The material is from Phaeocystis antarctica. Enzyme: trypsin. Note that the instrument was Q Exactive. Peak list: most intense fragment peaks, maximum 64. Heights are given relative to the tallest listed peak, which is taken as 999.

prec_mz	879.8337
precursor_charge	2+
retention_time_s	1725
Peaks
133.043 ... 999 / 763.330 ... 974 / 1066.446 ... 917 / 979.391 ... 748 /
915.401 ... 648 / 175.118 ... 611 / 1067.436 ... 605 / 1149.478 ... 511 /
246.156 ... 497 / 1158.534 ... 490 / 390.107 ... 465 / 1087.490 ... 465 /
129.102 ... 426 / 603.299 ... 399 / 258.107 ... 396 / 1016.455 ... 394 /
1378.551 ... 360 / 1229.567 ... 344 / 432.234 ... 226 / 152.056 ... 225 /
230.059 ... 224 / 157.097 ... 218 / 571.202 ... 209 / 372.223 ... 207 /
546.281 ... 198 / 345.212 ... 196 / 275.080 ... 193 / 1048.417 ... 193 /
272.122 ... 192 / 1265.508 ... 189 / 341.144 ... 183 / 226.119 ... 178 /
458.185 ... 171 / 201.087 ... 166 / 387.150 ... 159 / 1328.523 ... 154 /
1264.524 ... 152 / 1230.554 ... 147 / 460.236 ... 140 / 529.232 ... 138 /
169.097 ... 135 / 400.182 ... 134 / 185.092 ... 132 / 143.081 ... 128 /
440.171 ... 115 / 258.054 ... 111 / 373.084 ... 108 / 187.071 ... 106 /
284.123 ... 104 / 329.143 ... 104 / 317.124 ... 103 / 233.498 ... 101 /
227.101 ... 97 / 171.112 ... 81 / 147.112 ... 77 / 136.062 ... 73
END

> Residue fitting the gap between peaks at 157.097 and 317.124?
Taking the difference yields 160.027, in agreement with cysteine (C) with carbamidomethylation, residue mass 160.031.

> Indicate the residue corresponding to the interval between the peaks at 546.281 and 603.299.
That is a gap of 57.018, so it matches glycine (G) (residue mass 57.021).

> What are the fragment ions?
m/z 175.118: y1 +R
m/z 246.156: y2 +A
m/z 432.234: y3 +W
m/z 546.281: y4 +N
m/z 603.299: y5 +G
m/z 763.330: y6 +C[Carbamidomethyl]
m/z 1066.446: y9 +STD
m/z 157.097: b2 +GV
m/z 317.124: b3 +C[Carbamidomethyl]
m/z 1048.417: y9-H2O
m/z 1149.478: y10-CH4SO
m/z 129.102: a2
m/z 390.107: C[Carbamidomethyl]ND internal
m/z 133.043: C(cam) immonium

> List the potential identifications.
GVC[Carbamidomethyl]NDM[Oxidation]STDC[Carbamidomethyl]GNWAR, 0.99

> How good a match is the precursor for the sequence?
Computed m/z 879.8351, giving -1.6 ppm error.

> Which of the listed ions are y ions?
y1, y2, y3, y4, y5, y6 and y9.

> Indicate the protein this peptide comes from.
ShKT domain-containing protein (PANT1444_LOCUS7745, A0A7S0EEM6), residues 18 to 32; number of other genes with the same peptide: 3.

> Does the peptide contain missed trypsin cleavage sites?
No missed cleavages.